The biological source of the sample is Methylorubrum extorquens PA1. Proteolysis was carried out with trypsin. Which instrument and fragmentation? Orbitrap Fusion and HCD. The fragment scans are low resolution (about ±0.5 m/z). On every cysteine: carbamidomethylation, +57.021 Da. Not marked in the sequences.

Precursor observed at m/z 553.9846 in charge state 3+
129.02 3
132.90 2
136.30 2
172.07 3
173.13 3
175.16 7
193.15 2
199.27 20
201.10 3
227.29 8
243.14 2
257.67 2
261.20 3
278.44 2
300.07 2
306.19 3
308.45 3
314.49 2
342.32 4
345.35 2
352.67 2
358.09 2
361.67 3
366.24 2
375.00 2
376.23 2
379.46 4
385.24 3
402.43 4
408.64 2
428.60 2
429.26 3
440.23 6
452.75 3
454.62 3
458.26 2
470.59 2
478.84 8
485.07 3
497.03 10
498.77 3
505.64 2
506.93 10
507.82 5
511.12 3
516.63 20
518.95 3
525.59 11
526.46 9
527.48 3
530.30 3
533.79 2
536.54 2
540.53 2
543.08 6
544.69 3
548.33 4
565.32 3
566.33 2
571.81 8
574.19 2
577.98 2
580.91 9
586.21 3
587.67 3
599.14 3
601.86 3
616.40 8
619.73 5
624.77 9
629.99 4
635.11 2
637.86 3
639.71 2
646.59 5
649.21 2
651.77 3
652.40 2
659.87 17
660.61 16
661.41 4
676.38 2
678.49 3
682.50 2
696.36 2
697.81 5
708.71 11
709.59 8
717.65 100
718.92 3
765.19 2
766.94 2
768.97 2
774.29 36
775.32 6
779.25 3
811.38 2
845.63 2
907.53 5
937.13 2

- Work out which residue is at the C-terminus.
  Arginine [R].

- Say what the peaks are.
  175.16: y1 +R
580.91: y10(2+)
624.77: y11(2+) +S
659.87: y12(2+) +A
717.65: y13(2+) +D
478.84: y13(3+)
774.29: y14(2+) +L
516.63: y14(3+)
227.29: b2 +IL
342.32: b3 +D
199.27: a2
708.71: y13-18(2+) or y13-17(2+)

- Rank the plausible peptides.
  ILDASTKEIVSTARR
Match probability: 99%

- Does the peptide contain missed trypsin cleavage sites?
  Cleavage did not occur after K7 and R14; the total is 2.

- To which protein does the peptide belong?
  Small ribosomal subunit protein uS10 (rpsJ, A9W4Q0), residues 17 to 31.

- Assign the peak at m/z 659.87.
  Peak m/z 659.87 -> y12(2+): the last 12 residues (ASTKEIVSTARR), charge 2+.

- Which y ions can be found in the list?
  y1, y10, y11, y12, y13 and y14.